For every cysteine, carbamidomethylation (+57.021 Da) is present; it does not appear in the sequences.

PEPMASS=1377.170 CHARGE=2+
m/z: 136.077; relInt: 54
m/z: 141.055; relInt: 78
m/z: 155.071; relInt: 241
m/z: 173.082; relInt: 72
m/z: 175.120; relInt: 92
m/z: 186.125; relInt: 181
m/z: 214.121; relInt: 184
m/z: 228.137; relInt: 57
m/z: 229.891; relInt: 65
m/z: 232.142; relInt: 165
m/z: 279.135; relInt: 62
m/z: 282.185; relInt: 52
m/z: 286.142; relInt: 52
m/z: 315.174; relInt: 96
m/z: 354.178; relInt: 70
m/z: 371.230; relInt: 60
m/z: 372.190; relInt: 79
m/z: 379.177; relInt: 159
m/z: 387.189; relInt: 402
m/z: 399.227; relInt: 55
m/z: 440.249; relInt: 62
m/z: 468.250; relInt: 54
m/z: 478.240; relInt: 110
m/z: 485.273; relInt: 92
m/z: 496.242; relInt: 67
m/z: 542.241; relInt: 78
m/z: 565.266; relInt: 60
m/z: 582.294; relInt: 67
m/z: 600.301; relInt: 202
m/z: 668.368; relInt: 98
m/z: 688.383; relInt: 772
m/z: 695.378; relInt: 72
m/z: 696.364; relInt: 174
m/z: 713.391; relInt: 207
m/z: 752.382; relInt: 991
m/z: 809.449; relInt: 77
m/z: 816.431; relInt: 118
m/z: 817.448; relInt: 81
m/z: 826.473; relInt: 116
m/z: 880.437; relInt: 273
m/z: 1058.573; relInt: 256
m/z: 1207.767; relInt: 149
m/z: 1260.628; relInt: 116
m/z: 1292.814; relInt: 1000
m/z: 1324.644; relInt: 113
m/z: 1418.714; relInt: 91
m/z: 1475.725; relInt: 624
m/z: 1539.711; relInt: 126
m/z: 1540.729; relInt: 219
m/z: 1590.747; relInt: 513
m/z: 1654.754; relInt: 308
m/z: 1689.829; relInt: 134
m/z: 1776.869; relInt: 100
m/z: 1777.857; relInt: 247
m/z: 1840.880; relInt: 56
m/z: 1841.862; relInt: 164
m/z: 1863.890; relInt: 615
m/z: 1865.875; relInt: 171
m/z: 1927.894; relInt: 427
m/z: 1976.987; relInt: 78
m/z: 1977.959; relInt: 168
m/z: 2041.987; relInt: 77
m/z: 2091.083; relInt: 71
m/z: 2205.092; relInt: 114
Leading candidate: NVTGLDLLSSVDGGTSDEIQPLYM(ox)GR, 99%
Mods: oxidation on M24
Molecular formula: C116H189N31O44S
Cleavages seen: 17 of 25
Organism: Homo sapiens
Fragment matches:
* 175.120 = y1
* 232.142 = y2
* 379.177 = y3
* 542.241 = y4
* 752.382 = y6
* 880.437 = y7
* 1324.644 = y11
* 1539.711 = y14
* 1654.754 = y15
* 1840.880 = y17
* 1927.894 = y18
* 214.121 = b2
* 315.174 = b3
* 372.190 = b4
* 485.273 = b5
* 600.301 = b6
* 713.391 = b7
* 826.473 = b8
* 478.240 = y4-CH4SO
* 688.383 = y6-CH4SO
* 1058.573 = y9-CH4SO
* 1260.628 = y11-CH4SO
* 1475.725 = y14-CH4SO
* 1590.747 = y15-CH4SO
* 1689.829 = y16-CH4SO
* 1863.890 = y18-CH4SO
* 2205.092 = y21-CH4SO
* 354.178 = b4-H2O
* 468.250 = b5-NH3
* 582.294 = b6-H2O
* 695.378 = b7-H2O
* 696.364 = b7-NH3
* 809.449 = b8-NH3
* 186.125 = a2
* 286.142 = internal-GLD
* 371.230 = internal-VTGL
* 387.189 = internal-TGLD
* 399.227 = internal-GLDL
* 136.077 = immonium Y

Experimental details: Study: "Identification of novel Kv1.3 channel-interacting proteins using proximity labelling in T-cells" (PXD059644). Sample organism: Homo sapiens. Proximity-labelling proteomics to find proteins interacting with the Kv1.3 potassium channel in Jurkat T cells. TurboID was fused to the N or C terminus of Kv1.3, or to a C-terminal fusion lacking the PDZ-binding motif, and stably expressed. Biotinylated proteins (streptavidin pull-down) and whole-cell proteomes were compared with untransduced control cells (n=3 per group). Sample details: strain: Jurkat clone E6-1; material: cells; medium: RPMI-1640 with 10% FBS. Enzymatic digestion was performed using trypsin. The instrument in this experiment was Q Exactive. Peaks come from MaxQuant's processed lists, in which most multiply charged fragments are given as 1+.